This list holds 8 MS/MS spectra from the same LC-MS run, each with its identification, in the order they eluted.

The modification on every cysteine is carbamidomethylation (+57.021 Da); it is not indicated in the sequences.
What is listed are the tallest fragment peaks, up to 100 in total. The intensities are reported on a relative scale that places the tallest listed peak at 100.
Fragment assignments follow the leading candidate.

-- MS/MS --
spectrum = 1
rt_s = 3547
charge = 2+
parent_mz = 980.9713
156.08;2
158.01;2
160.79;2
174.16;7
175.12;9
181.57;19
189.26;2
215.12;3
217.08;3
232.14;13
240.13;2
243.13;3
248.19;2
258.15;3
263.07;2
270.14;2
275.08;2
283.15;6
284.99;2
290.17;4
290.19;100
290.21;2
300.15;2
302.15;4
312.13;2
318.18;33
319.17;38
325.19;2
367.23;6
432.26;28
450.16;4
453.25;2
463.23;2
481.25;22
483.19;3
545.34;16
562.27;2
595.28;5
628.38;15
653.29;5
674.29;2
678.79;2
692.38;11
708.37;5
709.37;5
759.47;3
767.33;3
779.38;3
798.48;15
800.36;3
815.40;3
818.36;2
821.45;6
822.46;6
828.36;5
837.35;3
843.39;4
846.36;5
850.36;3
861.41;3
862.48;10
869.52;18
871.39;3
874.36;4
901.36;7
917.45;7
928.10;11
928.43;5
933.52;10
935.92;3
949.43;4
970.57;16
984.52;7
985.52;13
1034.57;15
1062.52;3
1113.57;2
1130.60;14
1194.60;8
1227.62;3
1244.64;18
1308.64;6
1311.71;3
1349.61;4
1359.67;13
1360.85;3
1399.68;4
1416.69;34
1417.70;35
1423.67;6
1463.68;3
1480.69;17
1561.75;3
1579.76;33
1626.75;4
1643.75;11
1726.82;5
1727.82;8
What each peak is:
y1: 175.12
y2: 232.14
y3: 319.17
y4: 432.26
y5: 545.34
y6: 692.38
y7: 862.48
y8: 933.52
y9: 1034.57
y10: 1194.60
y11: 1308.64
y12: 1423.67
y13: 1480.69
y14: 1643.75
b2: 318.18
b3: 481.25
b5: 653.29
b6: 767.33
y2-NH3: 215.12
y3-NH3: 302.15
y6-CH4SO: 628.38
y7-CH4SO: 798.48
y8-CH4SO: 869.52
y9-CH4SO: 970.57
y10-CH4SO: 1130.60
y11-CH4SO: 1244.64
y12-CH4SO: 1359.67
y13-CH4SO: 1416.69
y13-NH3: 1463.68
y14-CH4SO: 1579.76
y15-CH4SO: 1726.82
b3-H2O: 463.23
a2: 290.19
a3: 453.25
internal LSG-H2O: 240.13
internal LSG: 258.15
internal NC: 275.08
internal YGDN: 450.16
internal FYGD: 483.19
y13-CH4SO 13C: 1417.70
y15-CH4SO 13C: 1727.82
Sequences that fit:
#1 K[+42.0106]FYGDNCTAK[+42.0106]M[+15.9949]ILSGR: strong
Molecular formula: C84H133N23O27S2; From protein: LAS seventeen-binding protein 3 (LSB3, P43603); Residues the ladder does not order: K1-F2

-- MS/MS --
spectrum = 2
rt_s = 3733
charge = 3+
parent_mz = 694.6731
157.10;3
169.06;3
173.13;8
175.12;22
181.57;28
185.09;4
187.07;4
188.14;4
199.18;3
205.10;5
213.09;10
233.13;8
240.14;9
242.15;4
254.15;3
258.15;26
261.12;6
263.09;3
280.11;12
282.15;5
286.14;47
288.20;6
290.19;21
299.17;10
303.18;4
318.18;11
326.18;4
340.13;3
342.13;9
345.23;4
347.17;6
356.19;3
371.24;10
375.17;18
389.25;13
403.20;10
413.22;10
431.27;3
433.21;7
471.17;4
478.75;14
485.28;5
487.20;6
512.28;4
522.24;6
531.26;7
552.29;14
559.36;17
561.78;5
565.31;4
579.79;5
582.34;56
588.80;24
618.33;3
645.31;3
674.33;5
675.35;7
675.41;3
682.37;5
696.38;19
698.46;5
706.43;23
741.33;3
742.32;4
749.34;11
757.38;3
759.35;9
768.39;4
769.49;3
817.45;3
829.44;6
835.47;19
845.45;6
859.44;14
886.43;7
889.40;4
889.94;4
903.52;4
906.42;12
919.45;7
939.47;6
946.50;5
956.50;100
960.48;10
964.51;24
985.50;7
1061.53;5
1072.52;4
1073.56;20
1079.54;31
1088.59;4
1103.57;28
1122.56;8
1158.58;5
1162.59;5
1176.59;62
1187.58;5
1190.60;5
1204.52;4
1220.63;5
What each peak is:
y1: 175.12
y2: 288.20
y3: 389.25
y4: 559.36
y5: 706.43
y6: 835.47
y7: 964.51
y8: 1079.54
y9: 1176.59
y9^2: 588.80
b3: 403.20
b4: 531.26
b6: 645.31
b7: 759.35
b8: 906.42
y3-H2O: 371.24
y6-H2O: 817.45
y7-H2O: 946.50
y8-H2O: 1061.53
y9-H2O: 1158.58
y9-H2O^2: 579.79
b7-H2O: 741.33
b7-NH3: 742.32
b8-NH3: 889.40
a2: 205.10
internal PDE: 342.13
internal K[+42.0106]QG: 356.19
internal K[+42.0106]QGG: 413.22
internal PDEE: 471.17
Sequences that fit:
#1 TMK[+42.0106]QGGNFPDEEFK[+42.0106]TLR: strong
Molecular formula: C91H140N24O30S; From protein: Pentafunctional AROM polypeptide (ARO1, P08566); Residues the ladder does not order: T1-K3

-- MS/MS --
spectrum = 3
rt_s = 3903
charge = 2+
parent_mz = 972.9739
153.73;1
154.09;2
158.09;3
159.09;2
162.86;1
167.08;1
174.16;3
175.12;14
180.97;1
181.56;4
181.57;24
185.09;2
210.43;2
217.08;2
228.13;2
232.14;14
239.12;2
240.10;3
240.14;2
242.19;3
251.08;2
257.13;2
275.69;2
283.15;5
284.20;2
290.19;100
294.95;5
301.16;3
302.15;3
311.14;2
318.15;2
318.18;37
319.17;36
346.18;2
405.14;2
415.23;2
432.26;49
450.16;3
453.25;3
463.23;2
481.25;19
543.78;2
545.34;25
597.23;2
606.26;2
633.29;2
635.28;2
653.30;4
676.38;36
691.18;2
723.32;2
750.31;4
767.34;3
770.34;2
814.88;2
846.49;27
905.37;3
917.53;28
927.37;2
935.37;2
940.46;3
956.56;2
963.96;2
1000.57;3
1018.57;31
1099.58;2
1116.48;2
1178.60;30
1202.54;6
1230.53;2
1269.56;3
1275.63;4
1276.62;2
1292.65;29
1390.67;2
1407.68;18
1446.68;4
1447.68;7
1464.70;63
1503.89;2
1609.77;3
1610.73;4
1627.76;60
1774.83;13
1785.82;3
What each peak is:
y1: 175.12
y2: 232.14
y3: 319.17
y4: 432.26
y5: 545.34
y6: 676.38
y7: 846.49
y8: 917.53
y9: 1018.57
y10: 1178.60
y11: 1292.65
y12: 1407.68
y13: 1464.70
y14: 1627.76
y15: 1774.83
b2: 318.18
b3: 481.25
b5: 653.30
b6: 767.34
b7: 927.37
b10: 1269.56
b10^2: 635.28
y1-NH3: 158.09
y3-NH3: 302.15
y4-NH3: 415.23
y9-H2O: 1000.57
y11-NH3: 1275.63
y13-H2O: 1446.68
y14-NH3: 1610.73
b2-NH3: 301.16
b3-H2O: 463.23
b6-NH3: 750.31
a2: 290.19
a3: 453.25
parent-H2O^2: 963.96
internal FY-CO: 283.15
internal FY: 311.14
internal YGDN: 450.16
Sequences that fit:
#1 K[+42.0106]FYGDNCTAK[+42.0106]MILSGR: strong
Molecular formula: C84H133N23O26S2; From protein: LAS seventeen-binding protein 3 (LSB3, P43603); Residues the ladder does not order: none

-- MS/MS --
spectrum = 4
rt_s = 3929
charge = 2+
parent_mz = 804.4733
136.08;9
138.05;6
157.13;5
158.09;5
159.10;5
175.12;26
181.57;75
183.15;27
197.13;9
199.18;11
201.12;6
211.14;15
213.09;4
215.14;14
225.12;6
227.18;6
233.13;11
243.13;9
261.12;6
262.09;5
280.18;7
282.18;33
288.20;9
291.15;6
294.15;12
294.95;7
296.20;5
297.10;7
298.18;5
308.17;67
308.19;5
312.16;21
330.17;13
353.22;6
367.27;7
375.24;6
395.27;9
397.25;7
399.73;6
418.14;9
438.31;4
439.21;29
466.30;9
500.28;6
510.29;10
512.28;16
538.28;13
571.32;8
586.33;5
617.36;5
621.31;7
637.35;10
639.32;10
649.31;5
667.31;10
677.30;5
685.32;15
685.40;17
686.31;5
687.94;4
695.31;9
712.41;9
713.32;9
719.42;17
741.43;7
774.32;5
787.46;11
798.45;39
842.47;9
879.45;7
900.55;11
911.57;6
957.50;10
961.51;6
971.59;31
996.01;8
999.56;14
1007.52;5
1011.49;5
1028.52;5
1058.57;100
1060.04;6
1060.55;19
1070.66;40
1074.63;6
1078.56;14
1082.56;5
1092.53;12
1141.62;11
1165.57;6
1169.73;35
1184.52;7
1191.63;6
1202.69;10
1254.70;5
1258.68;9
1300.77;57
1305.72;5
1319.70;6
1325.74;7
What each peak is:
y1: 175.12
y2: 288.20
y3: 375.24
y5: 617.36
y6: 787.46
y7: 900.55
y8: 971.59
y9: 1070.66
y10: 1169.73
y11: 1300.77
y12^2: 719.42
b2: 308.17
b3: 439.21
b4: 538.28
b5: 637.35
y1-NH3: 158.09
b2-NH3: 291.15
a2: 280.18
a4: 510.29
internal ELS-H2O: 312.16
internal ELS: 330.17
Sequences that fit:
#1 K[+42.0106]HMVVALK[+42.0106]ELSIR: strong
Molecular formula: C72H126N20O19S; From protein: Acetyl-CoA carboxylase (ACC1, Q00955); Residues the ladder does not order: E9-L10

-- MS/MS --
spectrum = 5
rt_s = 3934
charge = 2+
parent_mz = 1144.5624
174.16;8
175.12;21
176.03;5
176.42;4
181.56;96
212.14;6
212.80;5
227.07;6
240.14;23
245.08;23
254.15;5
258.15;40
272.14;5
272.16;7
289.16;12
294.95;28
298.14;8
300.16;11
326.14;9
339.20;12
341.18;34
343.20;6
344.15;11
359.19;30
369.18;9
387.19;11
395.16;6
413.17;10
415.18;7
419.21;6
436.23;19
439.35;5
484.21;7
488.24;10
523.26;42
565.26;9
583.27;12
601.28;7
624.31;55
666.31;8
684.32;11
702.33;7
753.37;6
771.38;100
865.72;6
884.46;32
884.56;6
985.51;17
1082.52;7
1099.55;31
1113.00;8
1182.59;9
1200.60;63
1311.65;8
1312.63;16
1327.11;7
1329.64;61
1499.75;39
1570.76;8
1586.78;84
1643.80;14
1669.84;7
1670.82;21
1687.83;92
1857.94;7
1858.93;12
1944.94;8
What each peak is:
y1: 175.12
y2: 289.16
y3: 436.23
y4: 523.26
y5: 624.31
y6: 771.38
y7: 884.46
y8: 985.51
y9: 1099.55
y10: 1200.60
y11: 1329.64
y12: 1499.75
y13: 1586.78
y14: 1687.83
y15: 1857.94
b2: 245.08
b3: 344.15
b5: 601.28
b6: 702.33
y2-NH3: 272.14
y3-NH3: 419.21
y6-H2O: 753.37
y9-NH3: 1082.52
y10-H2O: 1182.59
y11-NH3: 1312.63
b2-H2O: 227.07
b3-H2O: 326.14
b4-H2O: 413.17
b5-H2O: 583.27
b6-H2O: 684.32
internal SK[+42.0106]-H2O: 240.14
internal K[+42.0106]T-H2O: 254.15
internal SK[+42.0106]: 258.15
internal K[+42.0106]T: 272.16
internal K[+42.0106]E: 300.16
internal SK[+42.0106]T-H2O: 341.18
internal SK[+42.0106]T: 359.19
internal SK[+42.0106]E-H2O: 369.18
internal SK[+42.0106]E: 387.19
internal TSK[+42.0106]E: 488.24
y15 13C: 1858.93
Sequences that fit:
#1 EDVSK[+42.0106]TSK[+42.0106]ETNTIFTSFNR: strong
Molecular formula: C98H154N26O37; From protein: Homocitrate dehydratase, mitochondrial (ACO2, P39533); Residues the ladder does not order: E1-D2

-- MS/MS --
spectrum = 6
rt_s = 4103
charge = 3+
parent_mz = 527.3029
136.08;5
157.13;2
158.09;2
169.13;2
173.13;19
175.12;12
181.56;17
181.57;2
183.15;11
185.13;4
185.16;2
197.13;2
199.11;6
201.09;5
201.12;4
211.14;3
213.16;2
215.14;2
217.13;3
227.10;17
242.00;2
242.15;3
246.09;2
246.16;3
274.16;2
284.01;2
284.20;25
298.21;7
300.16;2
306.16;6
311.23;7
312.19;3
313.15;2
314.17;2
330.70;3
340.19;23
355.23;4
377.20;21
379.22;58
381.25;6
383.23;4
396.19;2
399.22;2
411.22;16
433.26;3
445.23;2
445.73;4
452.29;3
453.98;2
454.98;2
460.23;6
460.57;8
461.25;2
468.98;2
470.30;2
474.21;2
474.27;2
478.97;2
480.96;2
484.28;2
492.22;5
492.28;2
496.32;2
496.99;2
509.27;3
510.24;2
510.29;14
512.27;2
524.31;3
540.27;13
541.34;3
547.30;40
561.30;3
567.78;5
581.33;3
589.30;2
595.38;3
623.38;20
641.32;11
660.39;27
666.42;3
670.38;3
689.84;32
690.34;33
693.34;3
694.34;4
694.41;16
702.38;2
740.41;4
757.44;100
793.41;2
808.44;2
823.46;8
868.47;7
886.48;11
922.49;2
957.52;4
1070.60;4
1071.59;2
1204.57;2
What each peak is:
y1: 175.12
y2: 306.16
y3: 377.20
y4: 547.30
y4^2: 274.16
y5: 660.39
y5^2: 330.70
y6: 757.44
y6^2: 379.22
y7: 886.48
y8: 957.52
y9: 1070.60
b2: 284.20
b3: 381.25
b4: 510.29
b5: 623.38
b5^2: 312.19
b6: 694.41
b7: 823.46
y1-NH3: 158.09
y6-NH3: 740.41
y7-H2O: 868.47
b4-H2O: 492.28
a5: 595.38
a6: 666.42
internal LA-CO: 157.13
internal PL-CO: 183.15
internal LA: 185.13
internal PE-CO: 199.11
internal AE: 201.09
internal PL: 211.14
internal PE: 227.10
internal K[+42.0106]A: 242.15
internal ELA: 314.17
internal PEL: 340.19
internal LK[+42.0106]A: 355.23
internal PELA: 411.22
internal PLK[+42.0106]A: 452.29
internal PELAE: 540.27
Sequences that fit:
#1 LK[+42.0106]PELAEPLK[+42.0106]AMR: strong
Molecular formula: C71H122N18O20S; From protein: ATP-dependent RNA helicase DOB1 (MTR4, P47047); Residues the ladder does not order: L1-K2

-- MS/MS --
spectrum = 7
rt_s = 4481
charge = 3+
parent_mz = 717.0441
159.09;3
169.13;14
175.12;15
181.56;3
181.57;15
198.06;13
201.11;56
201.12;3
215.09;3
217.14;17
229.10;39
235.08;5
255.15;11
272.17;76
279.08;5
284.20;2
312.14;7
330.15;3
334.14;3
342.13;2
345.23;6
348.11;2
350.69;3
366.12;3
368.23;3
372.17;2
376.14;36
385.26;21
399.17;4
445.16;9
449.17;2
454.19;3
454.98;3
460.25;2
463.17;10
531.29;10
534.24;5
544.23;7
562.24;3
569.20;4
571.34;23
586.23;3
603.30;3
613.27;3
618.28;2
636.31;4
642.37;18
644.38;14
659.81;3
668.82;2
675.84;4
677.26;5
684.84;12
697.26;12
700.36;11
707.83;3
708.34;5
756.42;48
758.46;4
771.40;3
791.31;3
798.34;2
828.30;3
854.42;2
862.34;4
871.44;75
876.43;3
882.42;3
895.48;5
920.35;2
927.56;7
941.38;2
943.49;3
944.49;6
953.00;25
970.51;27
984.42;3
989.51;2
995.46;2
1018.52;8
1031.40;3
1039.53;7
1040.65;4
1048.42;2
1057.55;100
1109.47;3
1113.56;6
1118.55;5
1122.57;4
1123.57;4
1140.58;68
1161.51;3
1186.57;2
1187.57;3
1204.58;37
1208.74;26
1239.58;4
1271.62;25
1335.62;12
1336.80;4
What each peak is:
y1: 175.12
y3: 345.23
y4: 460.25
y5: 531.29
y6: 644.38
y8: 927.56
y9: 1040.65
y11: 1208.74
y12: 1336.80
y17^2: 895.48
y18^2: 953.00
y19^2: 1018.52
b9: 941.38
b11: 1109.47
y18-NH3^2: 944.49
b4-H2O: 399.17
a2: 217.14
Sequences that fit:
#1 IMN[+0.9840]GSGDHQPALK[+42.0106]ILADAVR: strong
Molecular formula: C92H153N27O30S; From protein: Mitochondrial dicarboxylate transporter (DIC1, Q06143); Residues the ladder does not order: G4-H8, P10-A11, K13-I14, A18-V19

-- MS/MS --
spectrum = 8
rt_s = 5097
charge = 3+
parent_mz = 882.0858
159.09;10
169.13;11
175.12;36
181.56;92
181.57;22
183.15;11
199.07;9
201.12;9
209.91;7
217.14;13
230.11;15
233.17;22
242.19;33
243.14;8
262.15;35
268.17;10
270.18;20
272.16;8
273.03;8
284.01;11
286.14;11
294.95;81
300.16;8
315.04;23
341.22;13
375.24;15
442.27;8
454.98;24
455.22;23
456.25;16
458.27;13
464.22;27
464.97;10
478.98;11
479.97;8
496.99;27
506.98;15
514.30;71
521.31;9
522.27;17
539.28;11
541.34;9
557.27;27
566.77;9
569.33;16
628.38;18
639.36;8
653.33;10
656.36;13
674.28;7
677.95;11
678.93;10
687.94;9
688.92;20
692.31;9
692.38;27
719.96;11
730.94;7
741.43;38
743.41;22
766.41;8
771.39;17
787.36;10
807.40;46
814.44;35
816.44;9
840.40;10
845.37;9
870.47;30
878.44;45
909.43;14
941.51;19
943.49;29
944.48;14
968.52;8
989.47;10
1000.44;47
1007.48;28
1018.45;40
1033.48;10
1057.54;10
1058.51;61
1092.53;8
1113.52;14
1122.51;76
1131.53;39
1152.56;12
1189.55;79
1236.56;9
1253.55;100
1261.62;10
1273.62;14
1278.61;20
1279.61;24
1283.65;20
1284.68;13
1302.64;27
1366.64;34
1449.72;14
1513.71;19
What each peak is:
y1: 175.12
y2: 262.15
y3: 375.24
y4: 522.27
y5: 692.38
y6: 807.40
y7: 878.44
y8: 1007.48
y9: 1122.51
y10: 1253.55
y11: 1366.64
y12: 1513.71
b2: 270.18
b3: 341.22
b4: 456.25
b5: 569.33
b6: 656.36
b7: 771.39
b9: 1018.45
b10: 1131.53
b11: 1278.61
y4-CH4SO: 458.27
y5-CH4SO: 628.38
y6-CH4SO: 743.41
y7-CH4SO: 814.44
y8-CH4SO: 943.49
y8-H2O: 989.47
y9-CH4SO: 1058.51
y10-CH4SO: 1189.55
y11-CH4SO: 1302.64
b9-H2O: 1000.44
b10-H2O: 1113.52
b10-H2O^2: 557.27
a2: 242.19
a5: 541.34
internal VAD: 286.14
internal ADL: 300.16
b11 13C: 1279.61
Sequences that fit:
#1 K[+42.0106]VADLSDCSLFIMDEADK[+42.0106]M[+15.9949]LSR: strong
Molecular formula: C111H182N28O40S3; From protein: ATP-dependent RNA helicase DHH1 (DHH1, P39517); Residues the ladder does not order: K1-V2, C8-S9

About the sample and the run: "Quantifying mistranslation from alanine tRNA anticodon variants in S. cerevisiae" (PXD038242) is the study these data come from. The biological material was derived from Saccharomyces cerevisiae. Conditions of this sample: material: cells; medium: medium lacking leucine and uracil. The proteins underwent trypsin digestion. These are HCD spectra acquired on Orbitrap Eclipse.